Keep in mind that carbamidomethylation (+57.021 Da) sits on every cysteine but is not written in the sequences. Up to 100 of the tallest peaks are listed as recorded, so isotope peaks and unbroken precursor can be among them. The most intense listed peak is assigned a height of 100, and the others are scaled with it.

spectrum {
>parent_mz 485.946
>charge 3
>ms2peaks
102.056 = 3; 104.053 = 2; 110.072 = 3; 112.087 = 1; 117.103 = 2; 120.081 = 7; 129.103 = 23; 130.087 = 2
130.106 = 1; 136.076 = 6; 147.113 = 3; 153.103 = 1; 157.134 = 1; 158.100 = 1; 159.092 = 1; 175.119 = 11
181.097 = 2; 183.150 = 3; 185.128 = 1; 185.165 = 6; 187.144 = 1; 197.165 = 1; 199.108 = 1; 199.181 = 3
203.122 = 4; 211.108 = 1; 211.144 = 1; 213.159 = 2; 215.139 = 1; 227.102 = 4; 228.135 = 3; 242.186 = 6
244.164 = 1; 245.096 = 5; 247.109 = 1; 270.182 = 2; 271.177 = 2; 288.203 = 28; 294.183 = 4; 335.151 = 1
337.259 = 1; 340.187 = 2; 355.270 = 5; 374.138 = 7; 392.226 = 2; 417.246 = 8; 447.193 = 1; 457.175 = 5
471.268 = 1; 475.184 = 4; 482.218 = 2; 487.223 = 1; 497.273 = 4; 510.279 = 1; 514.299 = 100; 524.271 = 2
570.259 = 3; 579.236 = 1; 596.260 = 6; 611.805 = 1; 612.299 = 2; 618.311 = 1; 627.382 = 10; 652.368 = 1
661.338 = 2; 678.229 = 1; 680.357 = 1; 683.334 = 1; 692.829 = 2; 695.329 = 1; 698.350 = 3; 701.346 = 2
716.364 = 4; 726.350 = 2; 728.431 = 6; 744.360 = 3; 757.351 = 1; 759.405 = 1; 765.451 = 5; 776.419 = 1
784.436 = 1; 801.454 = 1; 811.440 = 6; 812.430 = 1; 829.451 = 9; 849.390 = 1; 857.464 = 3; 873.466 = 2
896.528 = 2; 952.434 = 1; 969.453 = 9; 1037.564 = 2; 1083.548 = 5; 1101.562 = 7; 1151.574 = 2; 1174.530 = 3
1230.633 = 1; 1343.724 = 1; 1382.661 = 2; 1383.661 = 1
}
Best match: LKIPM[+15.9949]ETLPEIR
P(correct): 98%
Close rivals: n/a
Modifications: oxidation on M5
Theoretical neutral mass: 1454.8167 Da
Bonds covered: 8 of 11
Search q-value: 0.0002
Source protein: Glycerol kinase, glycosomal (GK, Q9NJP9)
Species: Trypanosoma brucei
Annotation: 102.056 imm(E), 104.053 imm(M), 112.087 imm(R-NH3), 175.119 y1, 183.150 int IP-CO, 187.144 int TL-CO, 199.108 int PE-CO, 211.144 int IP, 215.139 int TL, 227.102 int PE, 242.186 b2, 245.096 int PM[+15.9949], 271.177 y2-NH3, 288.203 y2, 337.259 b3-H2O, 340.187 int LPE, 355.270 b3, 374.138 int PM[+15.9949]E, 417.246 y3, 475.184 int PM[+15.9949]ET, 487.223 int IPM[+15.9949]E, 497.273 y4-NH3, 514.299 y4, 627.382 y5, 728.431 y6, 765.451 b7-CH4SO, 801.454 a7, 811.440 b7-H2O, 812.430 b7-NH3, 829.451 b7, 1037.564 y9-CH4SO, 1083.548 y9-H2O, 1101.562 y9

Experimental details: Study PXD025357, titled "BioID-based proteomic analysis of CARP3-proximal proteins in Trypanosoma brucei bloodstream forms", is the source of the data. Sampled organism(s): Trypanosoma brucei. Sample conditions: material: cells; time: bloodstream form. Enzyme: trypsin. Mass spectrometer used: Q Exactive. Where isotope peaks gave a fragment's charge, it was converted to its singly charged m/z.